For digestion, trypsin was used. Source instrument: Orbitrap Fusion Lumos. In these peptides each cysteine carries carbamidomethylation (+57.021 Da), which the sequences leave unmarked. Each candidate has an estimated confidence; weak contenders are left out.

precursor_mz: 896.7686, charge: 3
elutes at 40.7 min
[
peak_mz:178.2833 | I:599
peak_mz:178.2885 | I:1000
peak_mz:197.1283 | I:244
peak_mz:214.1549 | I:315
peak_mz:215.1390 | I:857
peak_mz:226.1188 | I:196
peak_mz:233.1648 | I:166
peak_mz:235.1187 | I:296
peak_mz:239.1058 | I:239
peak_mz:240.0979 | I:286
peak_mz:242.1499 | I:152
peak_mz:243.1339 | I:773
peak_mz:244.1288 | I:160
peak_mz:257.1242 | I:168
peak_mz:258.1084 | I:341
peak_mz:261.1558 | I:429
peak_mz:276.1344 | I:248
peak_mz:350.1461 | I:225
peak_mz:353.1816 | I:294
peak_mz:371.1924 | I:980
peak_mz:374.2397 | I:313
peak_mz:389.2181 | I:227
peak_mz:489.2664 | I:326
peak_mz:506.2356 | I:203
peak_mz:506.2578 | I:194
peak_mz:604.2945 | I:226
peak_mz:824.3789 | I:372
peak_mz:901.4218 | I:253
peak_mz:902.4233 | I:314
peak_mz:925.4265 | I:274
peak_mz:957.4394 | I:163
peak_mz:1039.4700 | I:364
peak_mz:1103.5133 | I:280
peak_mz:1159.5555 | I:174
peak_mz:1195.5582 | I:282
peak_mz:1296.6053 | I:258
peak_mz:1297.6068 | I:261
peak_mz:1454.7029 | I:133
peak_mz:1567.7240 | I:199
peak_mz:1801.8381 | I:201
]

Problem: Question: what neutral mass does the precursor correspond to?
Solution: Neutral mass: 2687.284 Da; formula: (m/z − 1.00728) × 3.

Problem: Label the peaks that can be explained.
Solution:
* 214.1549 = QL-CO internal
* 215.1390 = a2
* 226.1188 = QP internal
* 235.1187 = PH internal
* 240.0979 = EQ-H2O internal
* 242.1499 = QL internal
* 243.1339 = b2
* 244.1288 = y2-NH3
* 257.1242 = QQ internal
* 258.1084 = EQ internal
* 261.1558 = y2
* 276.1344 = FQ internal
* 350.1461 = PHD internal
* 353.1816 = b3-H2O
* 371.1924 = b3
* 374.2397 = y3
* 389.2181 = QLF internal
* 489.2664 = y4
* 506.2356 = PHDGV internal
* 604.2945 = y5
* 824.3789 = y7
* 901.4218 = y17++
* 925.4265 = y8
* 1039.4700 = y9
* 1159.5555 = y21++
* 1195.5582 = y11
* 1296.6053 = y12
* 1297.6068 = y12 M+1
* 1567.7240 = y15
* 1801.8381 = y17

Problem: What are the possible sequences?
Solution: IEQLFQQPHDGVTGVNTGYDDLNK
Reliability: 99%
Other possibilities: none close

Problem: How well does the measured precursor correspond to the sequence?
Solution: Calculated m/z 896.7682 implies an error of +0.5 ppm.

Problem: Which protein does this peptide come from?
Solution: Replicative DNA helicase DnaB (dnaB, Q8X5V3), residues 193 to 216.

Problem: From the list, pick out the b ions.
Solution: b2 and b3.